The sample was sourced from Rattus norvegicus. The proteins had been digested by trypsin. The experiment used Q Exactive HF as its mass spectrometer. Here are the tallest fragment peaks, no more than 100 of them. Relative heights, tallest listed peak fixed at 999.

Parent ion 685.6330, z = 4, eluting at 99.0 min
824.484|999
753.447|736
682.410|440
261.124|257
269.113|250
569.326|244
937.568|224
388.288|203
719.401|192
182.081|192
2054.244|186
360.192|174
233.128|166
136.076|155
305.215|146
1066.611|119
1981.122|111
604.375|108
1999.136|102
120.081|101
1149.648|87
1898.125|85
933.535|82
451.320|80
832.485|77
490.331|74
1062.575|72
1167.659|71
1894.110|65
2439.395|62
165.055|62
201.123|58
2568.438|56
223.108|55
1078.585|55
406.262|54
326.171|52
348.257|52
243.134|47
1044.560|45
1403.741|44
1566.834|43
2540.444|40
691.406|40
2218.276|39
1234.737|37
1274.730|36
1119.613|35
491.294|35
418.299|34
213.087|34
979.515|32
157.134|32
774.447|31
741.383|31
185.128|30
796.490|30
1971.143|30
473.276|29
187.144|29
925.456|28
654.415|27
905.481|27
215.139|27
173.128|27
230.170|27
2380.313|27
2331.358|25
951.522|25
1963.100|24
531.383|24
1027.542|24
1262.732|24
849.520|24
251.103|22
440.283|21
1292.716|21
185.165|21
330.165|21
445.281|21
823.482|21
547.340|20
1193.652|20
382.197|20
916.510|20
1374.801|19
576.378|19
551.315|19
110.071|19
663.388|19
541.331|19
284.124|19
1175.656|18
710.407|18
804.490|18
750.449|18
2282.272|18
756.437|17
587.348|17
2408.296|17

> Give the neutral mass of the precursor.
The neutral mass is 2738.503 Da, from (m/z − 1.00728) × 4.

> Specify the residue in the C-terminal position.
Y, that is, tyrosine.

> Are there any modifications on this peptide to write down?
Yep: a TMTpro tag on the N-terminus and a TMTpro tag on K13.

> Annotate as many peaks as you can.
182.081 y1 +Y, 269.113 y2 +S, 382.197 y3 +I, 741.383 y6 +PYV, 587.348 y7²⁺ +K[TMTpro], 406.262 b1 +[TMTpro]-T, 569.326 b2 +Y, 682.410 b3 +L, 753.447 b4 +A, 824.484 b5 +A, 937.568 b6 +L, 1066.611 b7 +E, 1167.659 b8 +T, 1566.834 b12, 1999.136 b13 +K[TMTpro], 251.103 y2-H2O, 551.315 b2-H2O, 1149.648 b8-H2O, 1262.732 b9-H2O, 1981.122 b13-H2O, 2540.444 b18-H2O, 541.331 a2, 654.415 a3, 796.490 a5, 1971.143 a13, 157.134 internal-LA-CO, 173.128 internal-IS-CO, 185.128 internal-LA, 187.144 internal-TL-CO, 201.123 internal-IS, 215.139 internal-TL, 233.128 internal-PY-CO, 243.134 internal-LE, 261.124 internal-PY, 330.165 internal-TLD, 360.192 internal-PYV, 473.276 internal-PYVI, 490.331 internal-GK[TMTpro], 604.375 internal-NGK[TMTpro], 719.401 internal-DNGK[TMTpro], 750.449 internal-GK[TMTpro]PY, 136.076 immonium Y, 305.215 intact tag

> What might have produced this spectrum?
[TMTpro]-TYLAALETLDNGK[TMTpro]PYVISY
Match confidence: confident, 99%

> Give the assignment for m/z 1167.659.
What appears at m/z 1167.659 is b8, namely the first 8 residues (TYLAALET), charge 1+.

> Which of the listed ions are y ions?
y1, y2, y3, y6 and y7.